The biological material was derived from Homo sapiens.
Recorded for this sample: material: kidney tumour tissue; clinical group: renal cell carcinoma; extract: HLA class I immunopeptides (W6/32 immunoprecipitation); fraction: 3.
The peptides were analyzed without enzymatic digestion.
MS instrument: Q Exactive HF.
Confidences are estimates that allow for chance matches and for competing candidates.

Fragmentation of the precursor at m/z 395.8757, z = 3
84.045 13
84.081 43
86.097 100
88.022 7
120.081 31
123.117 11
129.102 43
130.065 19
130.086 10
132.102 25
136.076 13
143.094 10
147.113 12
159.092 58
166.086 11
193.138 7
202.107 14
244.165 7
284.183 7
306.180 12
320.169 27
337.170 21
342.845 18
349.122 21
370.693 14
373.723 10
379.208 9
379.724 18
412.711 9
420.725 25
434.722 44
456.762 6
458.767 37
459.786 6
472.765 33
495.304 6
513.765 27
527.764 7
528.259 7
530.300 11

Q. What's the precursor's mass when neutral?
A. 1184.605 Da, found by subtracting 1.00728 from the m/z and multiplying the difference by 3.

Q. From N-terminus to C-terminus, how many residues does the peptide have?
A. It has 9 residues.

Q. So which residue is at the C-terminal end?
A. L/I, that is, leucine or isoleucine.

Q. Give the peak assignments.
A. [(132.102, "y1"), (320.169, "b5^2"), (370.693, "b6^2"), (434.722, "b7^2"), (527.764, "b8^2"), (84.045, "immonium Q-17"), (86.097, "immonium L/I"), (159.092, "immonium W")]

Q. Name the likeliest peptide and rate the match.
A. RRNPDTQWI
Est. probability: 0.95

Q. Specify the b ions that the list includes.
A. b5, b6, b7 and b8.

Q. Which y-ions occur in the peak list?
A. y1.

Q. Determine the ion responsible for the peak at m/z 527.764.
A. m/z: 527.764 | Ion: b8^2 | Description: the first 8 residues (RRNPDTQW), charge 2+